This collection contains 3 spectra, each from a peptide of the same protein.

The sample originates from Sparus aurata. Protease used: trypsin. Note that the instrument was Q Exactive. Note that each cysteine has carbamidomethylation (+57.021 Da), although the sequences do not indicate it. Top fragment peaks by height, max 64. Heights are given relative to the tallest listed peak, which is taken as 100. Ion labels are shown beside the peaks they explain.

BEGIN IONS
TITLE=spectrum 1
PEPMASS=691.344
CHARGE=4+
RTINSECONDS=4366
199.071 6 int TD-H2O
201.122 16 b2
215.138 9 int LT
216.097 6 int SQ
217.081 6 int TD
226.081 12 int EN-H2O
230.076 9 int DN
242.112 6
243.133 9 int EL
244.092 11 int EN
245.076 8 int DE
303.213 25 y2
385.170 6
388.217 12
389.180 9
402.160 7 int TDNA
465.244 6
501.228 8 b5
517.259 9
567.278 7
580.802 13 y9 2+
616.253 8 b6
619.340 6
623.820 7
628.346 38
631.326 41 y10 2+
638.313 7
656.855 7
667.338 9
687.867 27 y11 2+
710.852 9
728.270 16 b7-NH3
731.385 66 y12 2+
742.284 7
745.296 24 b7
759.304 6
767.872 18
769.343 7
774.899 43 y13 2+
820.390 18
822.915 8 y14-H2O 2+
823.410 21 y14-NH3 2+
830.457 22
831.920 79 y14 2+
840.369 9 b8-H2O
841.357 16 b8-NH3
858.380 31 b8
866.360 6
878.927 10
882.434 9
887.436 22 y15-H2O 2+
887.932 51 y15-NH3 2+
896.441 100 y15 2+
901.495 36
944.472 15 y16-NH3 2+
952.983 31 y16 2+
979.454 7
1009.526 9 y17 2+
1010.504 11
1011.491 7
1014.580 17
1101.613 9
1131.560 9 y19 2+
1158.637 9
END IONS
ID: VTDNADELIENSSLTSQREEIDRK
Reliability: almost certain

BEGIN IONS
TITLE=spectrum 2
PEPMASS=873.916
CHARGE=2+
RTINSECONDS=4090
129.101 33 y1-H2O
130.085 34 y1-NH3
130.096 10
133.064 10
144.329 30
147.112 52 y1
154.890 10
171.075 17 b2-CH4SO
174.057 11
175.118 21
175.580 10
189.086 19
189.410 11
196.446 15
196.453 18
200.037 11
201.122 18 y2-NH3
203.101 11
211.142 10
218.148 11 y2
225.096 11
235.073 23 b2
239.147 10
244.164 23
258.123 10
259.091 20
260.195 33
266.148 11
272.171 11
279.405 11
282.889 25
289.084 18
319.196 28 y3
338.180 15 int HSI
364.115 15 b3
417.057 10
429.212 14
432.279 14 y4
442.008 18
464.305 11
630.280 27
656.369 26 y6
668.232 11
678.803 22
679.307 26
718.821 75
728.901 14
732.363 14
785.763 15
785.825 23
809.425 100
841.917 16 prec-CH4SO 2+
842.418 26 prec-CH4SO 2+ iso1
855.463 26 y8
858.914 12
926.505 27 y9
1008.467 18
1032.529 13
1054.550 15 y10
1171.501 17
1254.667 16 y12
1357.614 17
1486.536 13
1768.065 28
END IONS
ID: SM[+15.9949]EESLQAAQHSITAK
Reliability: almost certain

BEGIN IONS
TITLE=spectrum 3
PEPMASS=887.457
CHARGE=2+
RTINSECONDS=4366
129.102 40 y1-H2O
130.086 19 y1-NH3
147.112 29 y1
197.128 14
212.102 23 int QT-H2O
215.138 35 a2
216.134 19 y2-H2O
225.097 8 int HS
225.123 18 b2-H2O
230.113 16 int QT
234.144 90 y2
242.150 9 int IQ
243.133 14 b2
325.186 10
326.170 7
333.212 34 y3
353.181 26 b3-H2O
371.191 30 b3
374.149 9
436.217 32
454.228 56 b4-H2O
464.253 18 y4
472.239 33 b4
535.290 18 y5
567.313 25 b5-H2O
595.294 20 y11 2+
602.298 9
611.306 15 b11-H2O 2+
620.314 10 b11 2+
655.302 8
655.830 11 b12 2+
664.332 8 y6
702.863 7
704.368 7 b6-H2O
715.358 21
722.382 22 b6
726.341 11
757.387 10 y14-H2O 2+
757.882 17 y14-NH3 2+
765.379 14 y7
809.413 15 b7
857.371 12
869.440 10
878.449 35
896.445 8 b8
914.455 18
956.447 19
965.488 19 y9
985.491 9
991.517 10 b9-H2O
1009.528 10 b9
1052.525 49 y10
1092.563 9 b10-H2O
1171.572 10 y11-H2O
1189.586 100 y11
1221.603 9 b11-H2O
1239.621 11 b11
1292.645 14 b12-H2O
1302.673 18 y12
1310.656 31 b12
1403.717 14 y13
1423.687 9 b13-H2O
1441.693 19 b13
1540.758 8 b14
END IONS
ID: EIQTIHSSLTEAMVSK
Reliability: almost certain

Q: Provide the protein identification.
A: Kinectin 1 (KTN1, A0A671USX8).

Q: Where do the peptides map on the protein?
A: EIQTIHSSLTEAMVSK (582-597), SMEESLQAAQHSITAK (803-818), VTDNADELIENSSLTSQREEIDRK (1208-1231).

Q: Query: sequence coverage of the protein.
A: Of 1271 residues, they cover 56 (4%).